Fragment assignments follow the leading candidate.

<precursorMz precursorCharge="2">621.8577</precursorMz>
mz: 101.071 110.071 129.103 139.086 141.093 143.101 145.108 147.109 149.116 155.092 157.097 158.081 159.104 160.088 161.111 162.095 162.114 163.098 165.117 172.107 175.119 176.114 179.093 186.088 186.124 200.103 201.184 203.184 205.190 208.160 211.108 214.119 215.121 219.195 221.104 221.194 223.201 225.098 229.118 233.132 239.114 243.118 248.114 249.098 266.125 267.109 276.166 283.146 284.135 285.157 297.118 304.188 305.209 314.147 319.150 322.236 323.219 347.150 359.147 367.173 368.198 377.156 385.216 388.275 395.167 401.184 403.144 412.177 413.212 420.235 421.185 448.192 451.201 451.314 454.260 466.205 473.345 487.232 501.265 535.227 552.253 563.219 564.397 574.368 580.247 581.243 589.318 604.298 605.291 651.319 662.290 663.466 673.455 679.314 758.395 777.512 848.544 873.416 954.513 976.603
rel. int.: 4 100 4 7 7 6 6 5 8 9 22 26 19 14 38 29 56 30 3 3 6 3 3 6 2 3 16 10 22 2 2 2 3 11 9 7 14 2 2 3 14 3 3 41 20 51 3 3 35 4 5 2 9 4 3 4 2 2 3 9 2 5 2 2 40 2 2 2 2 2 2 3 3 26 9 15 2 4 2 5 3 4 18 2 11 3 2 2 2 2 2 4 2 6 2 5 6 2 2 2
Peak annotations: imm. Q = 101.071, imm. H = 110.071, a2 = 239.114, b2-H2O = 249.098, b2 = 267.109, internal ANV = 285.157, tag ion = 305.209, internal QAN = 314.147, a3 = 367.173, b3-H2O = 377.156, b3 = 395.167, internal QANV = 413.212, b4-H2O = 448.192, internal HQAN = 451.201, y1 = 451.314, b4 = 466.205, a5 = 552.253, b5-NH3 = 563.219, y2 = 564.397, b5 = 580.247, a6 = 651.319, b6-NH3 = 662.290, y3 = 663.466, b6 = 679.314, y4 = 777.512, y5 = 848.544, y6 = 976.603
First choice: [Acetyl]-SHQANVLK[iTRAQ8plex]
P(correct): 0.99
Modified residues: acetylation on the N-terminus and an iTRAQ 8-plex tag on K8
Calculated mass: 1241.7035 Da
Matched intensity: 41%
Bonds covered: 6 of 7
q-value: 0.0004
Protein's organism: Phaeodactylum tricornutum
Observed mass: 1241.701 Da
Order not shown by the fragments: S1-H2

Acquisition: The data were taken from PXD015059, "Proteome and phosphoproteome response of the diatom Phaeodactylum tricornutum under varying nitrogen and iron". Species sampled: Phaeodactylum tricornutum. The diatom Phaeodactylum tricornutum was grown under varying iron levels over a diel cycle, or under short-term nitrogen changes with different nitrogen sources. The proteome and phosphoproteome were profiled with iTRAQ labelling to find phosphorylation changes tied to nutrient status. Recorded for this sample: material: cells. Proteins were cut into peptides with trypsin. Acquisition was done on LTQ Orbitrap Velos.